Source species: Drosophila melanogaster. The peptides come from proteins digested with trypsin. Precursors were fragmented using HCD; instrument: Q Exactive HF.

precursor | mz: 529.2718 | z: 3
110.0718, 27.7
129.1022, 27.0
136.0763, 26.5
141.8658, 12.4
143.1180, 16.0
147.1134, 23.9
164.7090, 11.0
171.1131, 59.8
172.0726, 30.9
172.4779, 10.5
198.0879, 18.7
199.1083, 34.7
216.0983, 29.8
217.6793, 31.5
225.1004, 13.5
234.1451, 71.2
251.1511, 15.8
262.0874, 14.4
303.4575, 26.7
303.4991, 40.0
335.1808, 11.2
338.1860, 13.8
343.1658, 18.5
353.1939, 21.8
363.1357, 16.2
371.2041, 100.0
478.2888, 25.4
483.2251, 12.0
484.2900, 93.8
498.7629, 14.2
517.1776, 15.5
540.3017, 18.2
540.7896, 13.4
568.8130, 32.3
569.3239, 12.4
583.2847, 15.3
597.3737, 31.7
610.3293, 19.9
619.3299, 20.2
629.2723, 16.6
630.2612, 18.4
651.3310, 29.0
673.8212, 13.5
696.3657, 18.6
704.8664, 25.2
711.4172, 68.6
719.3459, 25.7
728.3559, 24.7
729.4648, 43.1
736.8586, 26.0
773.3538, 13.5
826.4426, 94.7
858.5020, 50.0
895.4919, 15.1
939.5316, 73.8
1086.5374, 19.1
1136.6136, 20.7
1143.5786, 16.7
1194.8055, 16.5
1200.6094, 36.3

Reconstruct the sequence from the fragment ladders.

The precursor sits at m/z 529.2718 with charge 3+, so the neutral mass is 1584.794 Da.

y ions, from the C-terminus, starting at water plus a proton (19.018):
y1 147.1134: +128.0956 = K
y2 234.1451: +87.0317 = S
y3 371.2041: +137.0590 = H
y4 484.2900: +113.0859 = L/I
y5 597.3737: +113.0837 = L/I
y6 711.4172: +114.0435 = N
y7 826.4426: +115.0254 = D
y8 939.5316: +113.0890 = L/I
y10 1143.5786: +204.0470 = perhaps C + T, or G + M(+15.99) (order unknown)
y11 1200.6094: +57.0308 = G
Step from the last y ion to MH+: 385.19 = unidentified residues

What the steps support is (385.19 Da)G(204.0470 Da)LDNLLHSK; they leave the rest open. Any L could be I.

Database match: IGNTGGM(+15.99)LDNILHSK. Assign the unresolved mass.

385.19: IGNT, 385.196 by calculation
204.0470: GM(+15.99), 204.057 by calculation
The peptide's calculated mass is 1584.793 Da.

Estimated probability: 0.99
Peaks accounted for: y1 (147.11), y2 (234.15), y3 (371.20), y4 (484.29), y5 (597.37), y6 (711.42), y7 (826.44), y8 (939.53), y10 (1143.58), y11 (1200.61), y12²⁺ (651.33), y14²⁺ (736.86), b2 (171.11), y1-H2O (129.10), y3-H2O (353.19), y11-CH4SO (1136.61), y12-CH4SO²⁺ (619.33), y14-CH4SO²⁺ (704.87), y14-NH3²⁺ (728.36), b6-NH3 (483.23), b7-CH4SO (583.28), b7-H2O (629.27), b7-NH3 (630.26), b8-CH4SO (696.37), a2 (143.12), int(GN) (172.07), int(NT-H2O) (198.09), int(NT) (216.10), int(HS) (225.10), int(LH) (251.15), int(GGM(+15.99)) (262.09), int(LHS) (338.19), int(TGGM(+15.99)) (363.14), Imm-H (110.07)